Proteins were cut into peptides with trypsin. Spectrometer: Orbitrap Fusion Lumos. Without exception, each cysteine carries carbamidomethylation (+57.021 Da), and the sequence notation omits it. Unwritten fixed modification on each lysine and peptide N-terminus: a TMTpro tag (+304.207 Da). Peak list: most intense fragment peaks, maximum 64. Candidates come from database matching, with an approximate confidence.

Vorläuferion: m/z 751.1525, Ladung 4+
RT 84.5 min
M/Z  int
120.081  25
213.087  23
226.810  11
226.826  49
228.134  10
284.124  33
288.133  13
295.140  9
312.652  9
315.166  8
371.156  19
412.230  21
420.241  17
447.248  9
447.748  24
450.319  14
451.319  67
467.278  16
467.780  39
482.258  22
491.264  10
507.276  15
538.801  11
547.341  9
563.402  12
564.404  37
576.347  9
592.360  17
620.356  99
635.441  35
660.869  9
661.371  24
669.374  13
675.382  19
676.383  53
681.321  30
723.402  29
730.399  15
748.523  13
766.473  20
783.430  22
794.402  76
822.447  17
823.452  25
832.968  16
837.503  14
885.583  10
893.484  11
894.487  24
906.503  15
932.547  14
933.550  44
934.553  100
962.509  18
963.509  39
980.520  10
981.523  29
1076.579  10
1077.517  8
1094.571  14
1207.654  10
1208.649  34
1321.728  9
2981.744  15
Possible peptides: {"DM(+15.99)GGLPDALFVIDADHEHIAIK": "confident, 99%"}
Modifications: oxidation on M2
Calculated monoisotopic mass: 3000.5876 Da
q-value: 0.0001
Precursor neutral mass: 3000.581 Da
Ion assignments:
120.081 Imm-F
228.134 int. GGL
284.124 int. PDA
420.241 b1
451.319 y1
564.404 y2
576.347 y7²⁺
635.441 y3
660.869 y9-NH3²⁺
669.374 y9²⁺
681.321 b4
748.523 y4
783.430 y11²⁺
794.402 b5
832.968 y12²⁺
885.583 y5
906.503 y13²⁺
1077.517 b8